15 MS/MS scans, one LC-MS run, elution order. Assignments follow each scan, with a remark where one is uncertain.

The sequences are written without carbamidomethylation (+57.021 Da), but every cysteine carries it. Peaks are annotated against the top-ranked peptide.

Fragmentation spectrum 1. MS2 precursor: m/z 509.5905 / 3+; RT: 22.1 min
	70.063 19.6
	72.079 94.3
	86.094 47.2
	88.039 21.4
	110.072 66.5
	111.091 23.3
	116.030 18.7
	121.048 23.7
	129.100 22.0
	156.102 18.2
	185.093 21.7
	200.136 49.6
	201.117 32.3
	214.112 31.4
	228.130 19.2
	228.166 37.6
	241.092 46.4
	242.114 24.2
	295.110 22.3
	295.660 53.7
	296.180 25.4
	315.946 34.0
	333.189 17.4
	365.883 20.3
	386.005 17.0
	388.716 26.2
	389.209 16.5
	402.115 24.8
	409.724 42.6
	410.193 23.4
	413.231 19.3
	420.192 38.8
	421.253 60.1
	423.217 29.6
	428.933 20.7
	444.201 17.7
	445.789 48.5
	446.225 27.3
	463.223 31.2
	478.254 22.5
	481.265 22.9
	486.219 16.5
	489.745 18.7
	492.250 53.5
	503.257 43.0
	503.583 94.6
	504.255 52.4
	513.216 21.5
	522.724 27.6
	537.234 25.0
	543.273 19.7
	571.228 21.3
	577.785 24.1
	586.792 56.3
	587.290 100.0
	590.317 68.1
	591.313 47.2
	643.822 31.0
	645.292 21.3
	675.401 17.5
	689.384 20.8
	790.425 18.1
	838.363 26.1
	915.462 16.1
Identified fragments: y5 = 590.317, y5++ = 295.660, y6 +V = 689.384, y7++ +S = 388.716, y8++ +D = 446.225, y9++ +S = 489.745, y11++ +HG = 586.792, b2 +[Formyl]-NV = 242.114, b4 +IH = 492.250, b8 = 838.363, y1-H2O = 129.100, y11-H2O++ = 577.785, p-H2O+++ = 503.583, immonium V = 72.079, immonium L/I = 86.094, immonium D = 88.039, immonium H = 110.072
Proposed peptides:
  [Formyl]-NVIHGSDSVESARK [likely, 70%]

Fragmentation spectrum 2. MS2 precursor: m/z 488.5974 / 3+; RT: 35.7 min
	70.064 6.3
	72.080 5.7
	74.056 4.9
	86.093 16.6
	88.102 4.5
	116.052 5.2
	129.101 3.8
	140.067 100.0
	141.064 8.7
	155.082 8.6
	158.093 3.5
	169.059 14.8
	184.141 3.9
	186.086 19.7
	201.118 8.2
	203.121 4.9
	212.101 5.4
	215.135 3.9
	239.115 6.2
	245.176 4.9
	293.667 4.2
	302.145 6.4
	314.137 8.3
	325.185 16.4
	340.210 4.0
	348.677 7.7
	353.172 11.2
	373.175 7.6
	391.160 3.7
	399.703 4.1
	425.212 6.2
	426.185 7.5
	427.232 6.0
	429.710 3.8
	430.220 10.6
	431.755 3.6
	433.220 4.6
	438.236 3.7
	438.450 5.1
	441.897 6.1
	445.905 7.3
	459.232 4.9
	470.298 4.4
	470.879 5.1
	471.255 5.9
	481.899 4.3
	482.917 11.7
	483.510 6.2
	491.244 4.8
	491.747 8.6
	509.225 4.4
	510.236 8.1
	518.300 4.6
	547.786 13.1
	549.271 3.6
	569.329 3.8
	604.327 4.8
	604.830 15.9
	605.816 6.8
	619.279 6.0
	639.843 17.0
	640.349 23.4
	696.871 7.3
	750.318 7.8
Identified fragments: none made
Proposed peptides: no reliable match

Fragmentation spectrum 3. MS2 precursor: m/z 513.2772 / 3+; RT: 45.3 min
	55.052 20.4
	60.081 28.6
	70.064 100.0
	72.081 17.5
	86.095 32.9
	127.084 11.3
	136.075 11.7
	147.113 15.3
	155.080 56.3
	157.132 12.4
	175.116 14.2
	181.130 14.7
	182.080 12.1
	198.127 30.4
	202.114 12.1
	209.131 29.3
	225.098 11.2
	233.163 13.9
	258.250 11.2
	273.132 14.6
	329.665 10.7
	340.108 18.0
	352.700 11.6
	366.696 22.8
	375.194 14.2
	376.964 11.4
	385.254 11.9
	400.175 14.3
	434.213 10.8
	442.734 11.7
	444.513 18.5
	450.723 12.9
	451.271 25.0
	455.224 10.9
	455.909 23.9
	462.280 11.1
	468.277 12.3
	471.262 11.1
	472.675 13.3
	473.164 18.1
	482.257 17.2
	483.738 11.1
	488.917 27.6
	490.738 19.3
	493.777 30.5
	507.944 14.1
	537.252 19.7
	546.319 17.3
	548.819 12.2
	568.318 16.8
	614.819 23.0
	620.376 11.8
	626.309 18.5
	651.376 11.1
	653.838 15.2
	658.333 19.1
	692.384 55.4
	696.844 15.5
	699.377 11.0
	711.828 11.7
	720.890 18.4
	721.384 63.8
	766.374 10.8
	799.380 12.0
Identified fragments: none made
Proposed peptides: no peptide assigned

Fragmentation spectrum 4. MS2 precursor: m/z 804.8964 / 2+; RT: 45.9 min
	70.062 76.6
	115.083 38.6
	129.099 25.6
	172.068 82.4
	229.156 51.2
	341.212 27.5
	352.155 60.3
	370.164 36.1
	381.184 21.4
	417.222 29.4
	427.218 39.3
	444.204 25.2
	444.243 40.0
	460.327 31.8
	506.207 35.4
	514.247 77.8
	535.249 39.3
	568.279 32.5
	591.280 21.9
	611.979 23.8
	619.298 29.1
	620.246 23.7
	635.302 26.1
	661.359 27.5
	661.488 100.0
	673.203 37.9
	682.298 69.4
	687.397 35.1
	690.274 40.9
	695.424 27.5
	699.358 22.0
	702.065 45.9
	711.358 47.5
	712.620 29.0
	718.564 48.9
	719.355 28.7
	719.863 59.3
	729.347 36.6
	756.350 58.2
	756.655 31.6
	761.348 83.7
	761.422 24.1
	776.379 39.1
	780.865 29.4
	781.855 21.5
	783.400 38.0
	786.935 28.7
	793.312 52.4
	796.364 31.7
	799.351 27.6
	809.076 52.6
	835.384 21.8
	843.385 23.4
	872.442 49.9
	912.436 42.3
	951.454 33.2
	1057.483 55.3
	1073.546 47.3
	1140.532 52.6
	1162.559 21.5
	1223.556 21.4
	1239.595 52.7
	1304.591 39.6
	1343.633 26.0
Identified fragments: y9 = 912.436, y11 +EV = 1140.532, y12 +V = 1239.595, y14++ +PT = 719.355, y15++ +N = 776.379, b2 +GN = 172.068, b4 +PT = 370.164, b13 = 1304.591, y1-H2O = 129.099, b4-H2O = 352.155, b14-H2O = 1343.633, p-NH3++ = 796.364, immonium P = 70.062
Proposed peptides:
  GNPTVEVDVGLSNGTK, carrying a sodium ion in place of a proton (+21.982 Da) at an undetermined site [possible, 40%]

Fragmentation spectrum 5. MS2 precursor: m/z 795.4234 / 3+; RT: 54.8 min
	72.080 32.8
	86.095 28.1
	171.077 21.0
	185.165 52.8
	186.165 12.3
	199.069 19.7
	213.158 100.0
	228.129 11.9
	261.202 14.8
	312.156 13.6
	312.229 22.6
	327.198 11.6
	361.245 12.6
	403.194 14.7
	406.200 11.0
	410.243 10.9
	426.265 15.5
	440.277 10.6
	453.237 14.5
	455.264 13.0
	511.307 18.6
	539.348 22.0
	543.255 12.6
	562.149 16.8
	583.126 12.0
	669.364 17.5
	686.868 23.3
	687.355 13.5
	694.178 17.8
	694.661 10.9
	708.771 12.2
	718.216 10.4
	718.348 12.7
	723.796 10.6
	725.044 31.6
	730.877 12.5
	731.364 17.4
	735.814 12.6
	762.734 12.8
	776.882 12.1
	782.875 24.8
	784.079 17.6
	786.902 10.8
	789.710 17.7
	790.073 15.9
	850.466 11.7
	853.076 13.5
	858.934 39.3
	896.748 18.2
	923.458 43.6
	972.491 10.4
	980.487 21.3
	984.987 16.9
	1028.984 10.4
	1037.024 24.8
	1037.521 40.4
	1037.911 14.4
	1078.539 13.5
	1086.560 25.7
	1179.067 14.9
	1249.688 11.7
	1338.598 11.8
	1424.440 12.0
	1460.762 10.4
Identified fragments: y3 +LTK = 361.245, y13++ = 687.355, y14 +S = 1460.762, y14++ = 730.877, y16++ +QQ = 858.934, y17++ +E = 923.458, y19++ +NI = 1037.024, y20++ +V = 1086.560, b2 +VL = 213.158, b3 +V = 312.229, b4 +N = 426.265, b5 +I = 539.348, a2 = 185.165, immonium V = 72.080, immonium L/I = 86.095, y19++ isotope = 1037.521
Proposed peptides:
  VLVNIEQQSPDIAQ[Deamidated]GVHGHLTK [unlikely, 25%]

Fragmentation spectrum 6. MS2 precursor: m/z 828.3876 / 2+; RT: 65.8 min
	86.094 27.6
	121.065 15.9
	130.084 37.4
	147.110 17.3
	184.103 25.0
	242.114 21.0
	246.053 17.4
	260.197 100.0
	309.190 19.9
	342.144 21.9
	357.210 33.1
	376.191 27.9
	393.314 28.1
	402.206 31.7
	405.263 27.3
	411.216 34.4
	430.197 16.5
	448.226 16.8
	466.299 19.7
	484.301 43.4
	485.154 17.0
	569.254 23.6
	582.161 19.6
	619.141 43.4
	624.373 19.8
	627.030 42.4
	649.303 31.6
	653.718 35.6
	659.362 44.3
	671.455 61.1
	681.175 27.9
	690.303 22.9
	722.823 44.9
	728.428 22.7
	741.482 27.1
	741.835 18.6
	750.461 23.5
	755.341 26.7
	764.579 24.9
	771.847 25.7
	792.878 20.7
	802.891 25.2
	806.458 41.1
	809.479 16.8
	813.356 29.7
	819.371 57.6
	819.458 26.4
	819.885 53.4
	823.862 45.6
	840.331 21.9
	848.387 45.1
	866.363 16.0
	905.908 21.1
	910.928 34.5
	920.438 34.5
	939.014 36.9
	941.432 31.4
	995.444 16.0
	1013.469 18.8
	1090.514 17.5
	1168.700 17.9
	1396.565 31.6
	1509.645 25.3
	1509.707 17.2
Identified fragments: none made
Proposed peptides: unassigned

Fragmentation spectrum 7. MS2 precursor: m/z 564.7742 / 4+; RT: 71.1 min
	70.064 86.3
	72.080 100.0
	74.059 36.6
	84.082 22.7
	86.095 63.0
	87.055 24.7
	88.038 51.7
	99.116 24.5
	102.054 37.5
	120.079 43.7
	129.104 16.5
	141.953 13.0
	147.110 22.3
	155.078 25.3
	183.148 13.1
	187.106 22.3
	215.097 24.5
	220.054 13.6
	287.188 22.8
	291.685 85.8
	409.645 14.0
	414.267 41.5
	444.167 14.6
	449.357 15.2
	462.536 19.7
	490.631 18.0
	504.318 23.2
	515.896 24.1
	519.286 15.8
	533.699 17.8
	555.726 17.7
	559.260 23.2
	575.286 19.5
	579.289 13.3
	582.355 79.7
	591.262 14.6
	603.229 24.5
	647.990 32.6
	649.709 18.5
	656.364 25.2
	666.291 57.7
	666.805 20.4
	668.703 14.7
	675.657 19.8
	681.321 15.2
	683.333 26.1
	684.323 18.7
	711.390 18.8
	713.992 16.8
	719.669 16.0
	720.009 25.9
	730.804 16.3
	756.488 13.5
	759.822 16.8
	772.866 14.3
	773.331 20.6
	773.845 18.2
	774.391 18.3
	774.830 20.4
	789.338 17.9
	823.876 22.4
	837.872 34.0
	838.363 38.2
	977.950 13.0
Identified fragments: y1 +K = 147.110, y1++ = 74.059, y4 +PGL = 414.267, y6 +PA = 582.355, y6++ = 291.685, y7 +E = 711.390, y13++ = 683.333, b2 +VD = 215.097, a2 = 187.106, immonium P = 70.064, immonium V = 72.080, immonium L/I = 86.095, immonium N = 87.055, immonium D = 88.038, immonium E = 102.054, immonium F = 120.079
Proposed peptides:
  VDTNSNLFTTVTVDEPAPGLK plus a calcium ion in place of two protons (+37.947 Da), site not determined [possible, 40%]

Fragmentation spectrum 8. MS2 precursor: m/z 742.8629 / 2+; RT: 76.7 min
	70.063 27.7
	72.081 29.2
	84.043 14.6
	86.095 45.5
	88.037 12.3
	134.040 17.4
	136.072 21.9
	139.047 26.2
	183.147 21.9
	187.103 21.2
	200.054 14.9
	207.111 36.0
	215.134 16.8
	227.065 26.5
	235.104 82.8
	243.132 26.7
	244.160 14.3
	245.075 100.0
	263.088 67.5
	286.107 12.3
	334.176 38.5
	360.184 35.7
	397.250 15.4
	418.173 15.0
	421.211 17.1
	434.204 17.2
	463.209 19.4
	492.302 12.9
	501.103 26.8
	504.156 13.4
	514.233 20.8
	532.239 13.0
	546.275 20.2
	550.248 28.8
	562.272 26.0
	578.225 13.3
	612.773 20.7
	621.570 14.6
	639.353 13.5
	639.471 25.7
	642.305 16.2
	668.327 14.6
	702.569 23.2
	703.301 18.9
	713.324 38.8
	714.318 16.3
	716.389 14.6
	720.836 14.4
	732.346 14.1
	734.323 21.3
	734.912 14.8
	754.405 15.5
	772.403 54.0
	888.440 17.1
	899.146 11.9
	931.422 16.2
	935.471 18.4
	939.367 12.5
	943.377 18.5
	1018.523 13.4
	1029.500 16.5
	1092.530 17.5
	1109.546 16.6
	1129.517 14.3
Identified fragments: y2 +ED = 263.088, y4 +SI = 463.209, y5 +V = 562.272, y7 +PI = 772.403, y8 +Y = 935.471, b2 +SF = 235.104, b3 +V = 334.176, b4 +S = 421.211, b5 +E = 550.248, b6 +Y = 713.324, b10 = 1109.546, y2-H2O = 245.075, y7-H2O = 754.405, b5-H2O = 532.239, a2 = 207.111, internal IE = 243.132, immonium P = 70.063, immonium V = 72.081, immonium E-H2O = 84.043, immonium L/I = 86.095
Proposed peptides:
  SFVSEYPIVSIED [confident, 99%]
Modifications: none
Error: +2.0 ppm
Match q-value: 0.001
Source protein: phosphopyruvate hydratase (L484_003561, W9RDF9)
Stretches of unproven order: S1-F2, P7-I8, E12-D13

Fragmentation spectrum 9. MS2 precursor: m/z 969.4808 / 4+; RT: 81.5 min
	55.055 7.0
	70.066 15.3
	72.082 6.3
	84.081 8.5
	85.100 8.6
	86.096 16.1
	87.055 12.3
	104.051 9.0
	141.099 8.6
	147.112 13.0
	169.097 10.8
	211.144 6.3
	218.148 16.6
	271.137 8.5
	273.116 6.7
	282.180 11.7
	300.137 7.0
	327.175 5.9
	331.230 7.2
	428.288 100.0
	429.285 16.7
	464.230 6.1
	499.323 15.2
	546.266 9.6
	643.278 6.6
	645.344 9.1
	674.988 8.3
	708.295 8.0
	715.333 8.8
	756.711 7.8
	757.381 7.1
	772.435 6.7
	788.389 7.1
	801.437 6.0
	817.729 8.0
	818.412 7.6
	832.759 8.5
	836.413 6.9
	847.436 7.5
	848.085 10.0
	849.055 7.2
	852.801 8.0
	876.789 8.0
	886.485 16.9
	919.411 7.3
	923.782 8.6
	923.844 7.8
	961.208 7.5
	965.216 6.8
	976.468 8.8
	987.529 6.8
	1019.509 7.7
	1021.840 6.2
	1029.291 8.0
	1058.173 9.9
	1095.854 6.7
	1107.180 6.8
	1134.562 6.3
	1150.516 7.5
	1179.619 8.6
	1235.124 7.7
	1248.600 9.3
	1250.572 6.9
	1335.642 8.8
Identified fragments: y1 +K = 147.112, y2 +A = 218.148, y3 +L = 331.230, y4 +P = 428.288, y5 +A = 499.323, y7 +CL = 772.435, y8 +N = 886.485, y9 +T = 987.529, y11 +CT = 1248.600, y12 +S = 1335.642, b2 +AP = 169.097, b3 +M = 300.137, b5 +FV = 546.266, b6 +V = 645.344, b8 +GV = 801.437, b20++ = 1134.562, b20+++ = 756.711, b22++ +SN = 1235.124, b23+++ +A = 847.436, b18-H2O++ = 1019.509, a2 = 141.099, p-NH3++++ = 965.216, internal PL = 211.144, internal LAP = 282.180, immonium P = 70.066, immonium V = 72.082, immonium K-NH3 = 84.081, immonium L/I = 86.096, immonium N = 87.055, immonium M = 104.051
Proposed peptides:
  APMFVVGVNEHEYKPELDIVSNASCTTNCLAPLAK [confident, 99%]
Modifications: only the fixed ones
Error: +5.2 ppm
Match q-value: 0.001
Source protein: Glyceraldehyde-3-phosphate dehydrogenase (L484_006727, W9RTC6)
Stretches of unproven order: A1-P2, F4-V5, G7-V8, N9-V20, S21-N22, C25-T26, C29-L30

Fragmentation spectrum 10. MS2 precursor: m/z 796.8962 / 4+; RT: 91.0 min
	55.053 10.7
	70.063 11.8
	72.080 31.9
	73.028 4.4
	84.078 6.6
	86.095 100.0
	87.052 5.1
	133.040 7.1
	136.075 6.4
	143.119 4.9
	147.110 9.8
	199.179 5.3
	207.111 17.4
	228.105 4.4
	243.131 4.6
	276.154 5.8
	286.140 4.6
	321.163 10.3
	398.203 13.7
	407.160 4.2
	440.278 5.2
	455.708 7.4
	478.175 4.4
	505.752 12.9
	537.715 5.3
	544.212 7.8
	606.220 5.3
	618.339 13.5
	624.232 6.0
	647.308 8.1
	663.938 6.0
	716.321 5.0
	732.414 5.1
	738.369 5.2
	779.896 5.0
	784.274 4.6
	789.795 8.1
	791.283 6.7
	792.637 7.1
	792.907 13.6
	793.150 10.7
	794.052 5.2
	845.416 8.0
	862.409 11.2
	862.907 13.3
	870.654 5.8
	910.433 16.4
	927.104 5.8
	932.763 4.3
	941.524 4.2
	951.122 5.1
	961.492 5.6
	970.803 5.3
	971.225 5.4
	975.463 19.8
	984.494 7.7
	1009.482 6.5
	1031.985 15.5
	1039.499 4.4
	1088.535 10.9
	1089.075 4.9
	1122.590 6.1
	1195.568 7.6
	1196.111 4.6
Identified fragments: y1 +K = 147.110, y2 +E = 276.154, y5++ +HDI = 321.163, y6 +P = 738.369, y7++ +G = 398.203, y8 +D = 910.433, y8++ = 455.708, y9 +V = 1009.482, y10 +L = 1122.590, y11++ +I = 618.339, y25+++ = 951.122, a2 = 207.111, p-NH3++++ = 792.637, internal EI = 243.131, immonium P = 70.063, immonium V = 72.080, immonium L/I = 86.095, immonium C(cam) = 133.040, immonium Y = 136.075
Proposed peptides:
  YAVICQENGLVPIVEPEILVDGPHDIEK with a calcium ion in place of two protons (+37.947 Da); the site is not settled [possible, 40%]

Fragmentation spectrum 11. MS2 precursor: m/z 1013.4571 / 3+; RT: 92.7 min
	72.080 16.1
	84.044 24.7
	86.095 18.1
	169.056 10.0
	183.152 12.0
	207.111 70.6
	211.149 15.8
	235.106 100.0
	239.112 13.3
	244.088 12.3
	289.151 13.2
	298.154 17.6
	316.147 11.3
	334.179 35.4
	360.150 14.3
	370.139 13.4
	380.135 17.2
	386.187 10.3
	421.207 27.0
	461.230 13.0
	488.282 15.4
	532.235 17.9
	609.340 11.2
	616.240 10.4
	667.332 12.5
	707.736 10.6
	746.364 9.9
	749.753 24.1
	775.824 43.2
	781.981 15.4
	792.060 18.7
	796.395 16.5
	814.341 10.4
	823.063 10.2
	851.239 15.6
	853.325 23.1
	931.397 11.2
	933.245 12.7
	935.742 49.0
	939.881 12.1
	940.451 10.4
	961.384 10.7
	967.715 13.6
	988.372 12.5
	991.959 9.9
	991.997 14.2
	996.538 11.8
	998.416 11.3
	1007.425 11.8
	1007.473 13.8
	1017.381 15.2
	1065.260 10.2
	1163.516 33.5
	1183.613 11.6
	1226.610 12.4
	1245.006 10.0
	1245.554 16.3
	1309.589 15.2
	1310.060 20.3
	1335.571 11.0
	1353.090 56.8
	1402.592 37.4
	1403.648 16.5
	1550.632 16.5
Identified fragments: y8++ = 532.235, y12 = 1550.632, y12++ = 775.824, y19++ = 1163.516, y21++ +EY = 1309.589, y22++ +S = 1353.090, b2 +SF = 235.106, b3 +V = 334.179, b4 +S = 421.207, y7-NH3 = 931.397, b23-NH3++ = 1402.592, a2 = 207.111, internal VSE = 316.147, immonium V = 72.080, immonium E-H2O = 84.044, immonium L/I = 86.095
Proposed peptides:
  SFVSEYPIVSIEDPFDQDDWEHYAK + a sodium ion in place of a proton (+21.982 Da) (site open) [possible, 40%]

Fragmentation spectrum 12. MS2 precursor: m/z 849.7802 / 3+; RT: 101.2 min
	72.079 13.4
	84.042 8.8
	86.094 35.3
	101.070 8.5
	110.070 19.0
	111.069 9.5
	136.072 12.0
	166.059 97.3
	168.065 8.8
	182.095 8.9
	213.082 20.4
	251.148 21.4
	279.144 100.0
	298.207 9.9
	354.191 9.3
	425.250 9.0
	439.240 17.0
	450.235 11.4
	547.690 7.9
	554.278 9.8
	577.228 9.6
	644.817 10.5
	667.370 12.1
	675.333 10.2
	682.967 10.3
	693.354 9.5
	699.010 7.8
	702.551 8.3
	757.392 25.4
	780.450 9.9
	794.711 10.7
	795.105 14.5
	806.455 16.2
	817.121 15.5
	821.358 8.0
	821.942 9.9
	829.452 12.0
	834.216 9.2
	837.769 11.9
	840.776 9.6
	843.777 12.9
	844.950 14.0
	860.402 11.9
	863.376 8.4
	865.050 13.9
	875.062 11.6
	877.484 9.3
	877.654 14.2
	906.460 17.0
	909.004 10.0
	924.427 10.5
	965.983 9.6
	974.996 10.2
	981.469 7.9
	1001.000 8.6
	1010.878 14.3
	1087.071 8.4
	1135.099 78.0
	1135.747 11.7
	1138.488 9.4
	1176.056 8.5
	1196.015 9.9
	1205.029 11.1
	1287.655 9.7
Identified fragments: none made
Proposed peptides: unassigned

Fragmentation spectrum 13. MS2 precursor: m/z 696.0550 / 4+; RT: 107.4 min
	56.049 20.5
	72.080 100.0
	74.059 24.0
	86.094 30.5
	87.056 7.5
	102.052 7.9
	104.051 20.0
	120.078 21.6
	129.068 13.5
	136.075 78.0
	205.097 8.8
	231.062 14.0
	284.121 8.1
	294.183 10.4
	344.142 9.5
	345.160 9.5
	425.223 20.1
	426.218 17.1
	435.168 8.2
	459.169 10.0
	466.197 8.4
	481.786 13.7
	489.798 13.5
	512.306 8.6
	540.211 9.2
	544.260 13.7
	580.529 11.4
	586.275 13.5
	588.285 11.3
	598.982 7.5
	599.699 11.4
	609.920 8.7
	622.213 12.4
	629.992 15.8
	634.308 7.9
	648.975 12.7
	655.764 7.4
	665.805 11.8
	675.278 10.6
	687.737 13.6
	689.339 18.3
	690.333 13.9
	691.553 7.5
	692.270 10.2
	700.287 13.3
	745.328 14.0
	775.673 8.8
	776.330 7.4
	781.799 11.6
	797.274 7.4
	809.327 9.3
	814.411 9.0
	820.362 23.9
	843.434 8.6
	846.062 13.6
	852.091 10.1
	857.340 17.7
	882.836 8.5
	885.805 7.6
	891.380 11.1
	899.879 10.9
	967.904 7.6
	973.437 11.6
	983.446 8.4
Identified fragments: y1++ +K = 74.059, y2 +F = 294.183, y3 +M = 425.223, y4 +Y = 588.285, y5 +T = 689.339, b2 +DD = 231.062, b4 +VE = 459.169, p-H2O++++ = 691.553, immonium V = 72.080, immonium L/I = 86.094, immonium N = 87.056, immonium M = 104.051, immonium F = 120.078, immonium Y = 136.075
Proposed peptides:
  DDVELVAVNDPFITTDYM[Oxidation]TYMFK with a calcium ion in place of two protons (+37.947 Da) (unlocalised) [unlikely, 25%]
  DDVELVAVNDP[Oxidation]FITTDYMTYMFK, carrying a calcium ion in place of two protons (+37.947 Da) at an undetermined site [unlikely, 10%]

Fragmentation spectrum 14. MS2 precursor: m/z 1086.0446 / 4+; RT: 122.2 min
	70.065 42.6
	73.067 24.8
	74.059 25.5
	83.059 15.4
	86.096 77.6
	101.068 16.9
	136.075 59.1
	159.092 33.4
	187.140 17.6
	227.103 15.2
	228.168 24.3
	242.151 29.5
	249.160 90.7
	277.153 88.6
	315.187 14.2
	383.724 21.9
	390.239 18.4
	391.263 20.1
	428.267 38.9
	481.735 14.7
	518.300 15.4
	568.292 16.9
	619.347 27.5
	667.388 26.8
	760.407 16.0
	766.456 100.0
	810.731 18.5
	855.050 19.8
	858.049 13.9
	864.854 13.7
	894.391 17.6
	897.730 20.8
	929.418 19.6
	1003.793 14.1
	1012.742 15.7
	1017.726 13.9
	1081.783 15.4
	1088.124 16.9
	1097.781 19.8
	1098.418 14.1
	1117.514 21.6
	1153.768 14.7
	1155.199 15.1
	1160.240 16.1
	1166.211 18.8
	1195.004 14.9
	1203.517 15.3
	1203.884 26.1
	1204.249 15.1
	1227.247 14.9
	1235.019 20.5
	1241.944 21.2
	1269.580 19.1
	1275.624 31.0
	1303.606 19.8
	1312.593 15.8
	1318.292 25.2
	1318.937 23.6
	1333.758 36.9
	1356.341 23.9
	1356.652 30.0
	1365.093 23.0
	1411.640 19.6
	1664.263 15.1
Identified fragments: y4 = 428.267, y7 +PLQ = 766.456, y12 = 1333.758, y12++ = 667.388, y13++ +W = 760.407, y31+++ = 1203.884, b2 +LY = 277.153, b3 +I = 390.239, b4 +Q = 518.300, b5 +T = 619.347, b20++ = 1203.517, b24++ = 1411.640, b20-NH3++ = 1195.004, a2 = 249.160, p-NH3++++ = 1081.783, internal PE = 227.103, internal IQ = 242.151, immonium P = 70.065, immonium T = 74.059, immonium L/I = 86.096, immonium Y = 136.075, immonium W = 159.092
Proposed peptides:
  LYIQTLDPADEDKFDFDILDTTTIWPEDLIPLQPVGR and a calcium ion in place of two protons (+37.947 Da), position not fixed by the fragments [possible, 40%]

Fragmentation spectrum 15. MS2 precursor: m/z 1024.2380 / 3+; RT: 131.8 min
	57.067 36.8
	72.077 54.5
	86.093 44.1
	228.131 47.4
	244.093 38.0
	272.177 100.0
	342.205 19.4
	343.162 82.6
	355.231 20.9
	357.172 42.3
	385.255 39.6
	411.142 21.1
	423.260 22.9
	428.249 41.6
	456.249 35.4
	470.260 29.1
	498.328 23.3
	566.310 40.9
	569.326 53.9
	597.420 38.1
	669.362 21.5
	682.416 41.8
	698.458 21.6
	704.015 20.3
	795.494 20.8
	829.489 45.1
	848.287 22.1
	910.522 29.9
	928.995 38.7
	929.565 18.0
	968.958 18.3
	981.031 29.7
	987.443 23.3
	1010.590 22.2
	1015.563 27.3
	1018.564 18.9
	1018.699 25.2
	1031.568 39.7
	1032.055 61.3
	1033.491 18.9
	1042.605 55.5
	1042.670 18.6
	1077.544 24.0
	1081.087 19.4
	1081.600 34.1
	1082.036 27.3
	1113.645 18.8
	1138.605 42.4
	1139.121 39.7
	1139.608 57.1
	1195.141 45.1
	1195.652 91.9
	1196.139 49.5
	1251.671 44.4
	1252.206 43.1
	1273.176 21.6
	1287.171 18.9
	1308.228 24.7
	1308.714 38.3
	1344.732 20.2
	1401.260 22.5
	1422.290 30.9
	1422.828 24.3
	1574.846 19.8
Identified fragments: y2 +PR = 272.177, y3 +I = 385.255, y5 +VL = 597.420, y6 +T = 698.458, y7 +M = 829.489, y10 +GGV = 1042.605, y11 +A = 1113.645, y19++ = 981.031, y20++ +T = 1031.568, y21++ +V = 1081.087, y22++ +D = 1138.605, y23++ +L = 1195.141, y24++ +L = 1251.671, y25++ +L = 1308.228, y27++ +DL = 1422.290, b2 +VQ = 228.131, b3 +D = 343.162, b4 +L = 456.249, b5 +L = 569.326, b6 +L = 682.416, b7 +L = 795.494, b8 +D = 910.522, a4 = 428.249, p-NH3+++ = 1018.564, internal QD = 244.093, internal DLL = 342.205, internal QDLL = 470.260, immonium L/I = 86.093, y23++ isotope = 1195.652
Proposed peptides:
  VQDLLLLDVTPLSQGLETAGGVMTVLIPR and a sodium ion in place of a proton (+21.982 Da), position not fixed by the fragments [probable, 90%]
Source protein: Heat shock 70 kDa protein (hsp70, A0A0K1P7S8)

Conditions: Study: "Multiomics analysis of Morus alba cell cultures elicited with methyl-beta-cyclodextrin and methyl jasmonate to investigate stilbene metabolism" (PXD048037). The sample was sourced from Morus alba. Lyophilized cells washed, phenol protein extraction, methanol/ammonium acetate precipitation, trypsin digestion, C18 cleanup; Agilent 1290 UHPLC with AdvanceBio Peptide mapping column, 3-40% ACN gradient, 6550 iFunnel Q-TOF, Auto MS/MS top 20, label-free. Recorded for this sample: material: suspension culture cells; extract: total protein, phenol extraction, tryptic digest; time: 24 h. Proteolysis: trypsin. The spectra come from 6550 iFunnel Q-TOF LC/MS, and fragmentation was by CID.